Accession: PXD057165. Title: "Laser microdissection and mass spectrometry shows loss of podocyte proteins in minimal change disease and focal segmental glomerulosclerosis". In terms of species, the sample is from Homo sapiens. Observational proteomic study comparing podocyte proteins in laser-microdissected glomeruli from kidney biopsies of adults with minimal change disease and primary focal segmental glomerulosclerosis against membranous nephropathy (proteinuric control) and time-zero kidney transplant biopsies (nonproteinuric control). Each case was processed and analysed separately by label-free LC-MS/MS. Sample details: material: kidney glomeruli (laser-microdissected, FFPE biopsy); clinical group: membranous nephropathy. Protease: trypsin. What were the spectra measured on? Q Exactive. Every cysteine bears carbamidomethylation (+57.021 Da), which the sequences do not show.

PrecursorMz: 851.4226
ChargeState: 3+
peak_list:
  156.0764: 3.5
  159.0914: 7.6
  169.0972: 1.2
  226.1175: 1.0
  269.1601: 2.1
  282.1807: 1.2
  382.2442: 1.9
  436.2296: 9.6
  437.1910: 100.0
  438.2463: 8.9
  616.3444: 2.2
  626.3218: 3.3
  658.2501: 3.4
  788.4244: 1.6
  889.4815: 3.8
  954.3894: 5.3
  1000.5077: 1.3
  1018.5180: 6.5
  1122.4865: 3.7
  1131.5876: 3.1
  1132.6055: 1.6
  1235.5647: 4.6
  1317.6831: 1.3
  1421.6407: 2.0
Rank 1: NPSDPM(+15.99)PQAPALWIETTAYALLH - low or NP(+15.99)SDPMPQAPALWIETTAYALLH - very low or NPSDP(+15.99)MPQAPALWIETTAYALLH - very low
The fragments leave the site open.
Ion assignments for the leading candidate:
* 156.0764 = y1
* 269.1601 = y2
* 382.2442 = y3
* 616.3444 = y5
* 788.4244 = y7
* 889.4815 = y8
* 1018.5180 = y9
* 1131.5876 = y10
* 1317.6831 = y11
* 658.2501 = b6
* 954.3894 = b9
* 1122.4865 = b11
* 1235.5647 = b12
* 1421.6407 = b13
* 1000.5077 = y9-18
* 282.1807 = PAL internal
* 159.0914 = Imm-W